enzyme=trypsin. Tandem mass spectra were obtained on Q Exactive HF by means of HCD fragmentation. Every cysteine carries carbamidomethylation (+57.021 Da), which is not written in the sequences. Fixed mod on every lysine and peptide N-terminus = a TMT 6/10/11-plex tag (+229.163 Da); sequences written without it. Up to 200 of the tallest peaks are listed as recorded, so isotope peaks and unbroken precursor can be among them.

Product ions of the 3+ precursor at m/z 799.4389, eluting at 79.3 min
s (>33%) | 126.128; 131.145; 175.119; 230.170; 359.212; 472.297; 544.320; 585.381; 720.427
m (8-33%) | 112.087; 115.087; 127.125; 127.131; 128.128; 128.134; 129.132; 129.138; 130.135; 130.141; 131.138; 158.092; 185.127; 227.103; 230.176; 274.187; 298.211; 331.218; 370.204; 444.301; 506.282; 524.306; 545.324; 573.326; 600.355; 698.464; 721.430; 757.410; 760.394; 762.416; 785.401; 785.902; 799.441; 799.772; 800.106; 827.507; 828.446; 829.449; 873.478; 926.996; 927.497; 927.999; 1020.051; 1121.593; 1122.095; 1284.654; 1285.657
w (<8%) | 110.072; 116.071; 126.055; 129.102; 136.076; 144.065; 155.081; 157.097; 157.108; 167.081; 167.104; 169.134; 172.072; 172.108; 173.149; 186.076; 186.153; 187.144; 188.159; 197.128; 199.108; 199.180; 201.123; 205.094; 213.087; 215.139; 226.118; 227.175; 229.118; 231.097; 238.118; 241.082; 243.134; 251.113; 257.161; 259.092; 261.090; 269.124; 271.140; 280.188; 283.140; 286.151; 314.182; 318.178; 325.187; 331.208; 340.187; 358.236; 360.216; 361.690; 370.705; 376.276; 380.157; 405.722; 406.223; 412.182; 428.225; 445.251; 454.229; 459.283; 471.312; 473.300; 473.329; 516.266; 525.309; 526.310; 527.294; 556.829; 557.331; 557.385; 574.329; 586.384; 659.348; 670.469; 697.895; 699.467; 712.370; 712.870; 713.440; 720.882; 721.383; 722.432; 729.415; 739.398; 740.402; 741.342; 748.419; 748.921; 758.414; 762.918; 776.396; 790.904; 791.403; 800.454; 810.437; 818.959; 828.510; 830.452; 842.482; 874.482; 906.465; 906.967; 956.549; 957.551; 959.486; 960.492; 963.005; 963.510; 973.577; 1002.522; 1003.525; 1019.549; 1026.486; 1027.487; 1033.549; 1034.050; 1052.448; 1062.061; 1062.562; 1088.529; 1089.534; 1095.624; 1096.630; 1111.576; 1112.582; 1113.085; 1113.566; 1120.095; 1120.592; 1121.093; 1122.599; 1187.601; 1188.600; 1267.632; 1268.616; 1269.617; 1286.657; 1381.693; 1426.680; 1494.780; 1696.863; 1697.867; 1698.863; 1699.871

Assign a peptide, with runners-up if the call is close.
1) EIIIEERPGQELTDVNGVR | 0.99

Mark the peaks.
175.119 y1, 274.187 y2, 331.208 y3, 445.251 y4, 544.320 y5, 659.348 y6, 760.394 y7, 873.478 y8, 1002.522 y9, 1187.601 y11, 1284.654 y12, 720.882 y13^2+, 785.401 y14^2+, 906.465 y16^2+, 963.005 y17^2+, 1019.549 y18^2+, 359.212 b1, 472.297 b2, 585.381 b3, 698.464 b4, 827.507 b5, 956.549 b6, 556.829 b7^2+, 697.895 b10^2+, 762.416 b11^2+, 818.959 b12^2+, 926.996 b14^2+, 1033.549 b16^2+, 1062.061 b17^2+, 157.108 y1-H2O, 158.092 y1-NH3, 257.161 y2-NH3, 314.182 y3-NH3, 428.225 y4-NH3, 527.294 y5-NH3, 1267.632 y12-NH3, 712.370 y13-NH3^2+, 776.396 y14-H2O^2+, 1095.624 b7-NH3, 331.218 a1, 444.301 a2, 557.385 a3, 670.469 a4, 799.441 precursor^3+, 129.102 internal GV-CO, 155.081 internal PG, 157.097 internal GV, 172.072 internal NG, 187.144 internal LT-CO, 197.128 internal LT-H2O, 199.180 internal II-CO, 215.139 internal LT, 227.175 internal II, 231.097 internal EE-CO, 241.082 internal EE-H2O, 243.134 internal IE, 259.092 internal EE, 271.140 internal VNG, 283.140 internal PGQ, 286.151 internal ER, 412.182 internal PGQE, 112.087 imm(R-NH3), 230.170 tag ion, 126.128 reporter ion, 127.125 reporter ion, 127.131 reporter ion, 128.128 reporter ion, 128.134 reporter ion, 129.132 reporter ion, 129.138 reporter ion, 130.135 reporter ion, 130.141 reporter ion, 131.138 reporter ion, 131.145 reporter ion, 360.216 b1 isotope, 473.300 b2 isotope, 545.324 y5 isotope, 557.331 b7^2+ isotope, 586.384 b3 isotope, 699.467 b4 isotope, 712.870 y13-NH3^2+ isotope, 721.383 y13^2+ isotope, 762.918 b11^2+ isotope, 785.902 y14^2+ isotope, 799.772 precursor^3+ isotope, 800.106 precursor^3+ 2nd isotope, 828.510 b5 isotope, 874.482 y8 isotope, 906.967 y16^2+ isotope, 927.497 b14^2+ isotope, 927.999 b14^2+ 2nd isotope, 957.551 b6 isotope, 963.510 y17^2+ isotope, 1003.525 y9 isotope, 1020.051 y18^2+ isotope, 1034.050 b16^2+ isotope, 1062.562 b17^2+ isotope, 1096.630 b7-NH3 isotope, 1188.600 y11 isotope, 1285.657 y12 isotope, 1286.657 y12 2nd isotope

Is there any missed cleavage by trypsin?
The peptide contains none.

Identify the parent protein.
Methylthioribose-1-phosphate isomerase (MRI1, Q9BV20), residues 294 to 312.

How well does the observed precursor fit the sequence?
We calculate m/z 799.4376, so the error is +1.6 ppm.

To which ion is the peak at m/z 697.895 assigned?
The ion b10^2+ accounts for m/z 697.895: the first 10 residues (EIIIEERPGQ), charge 2+.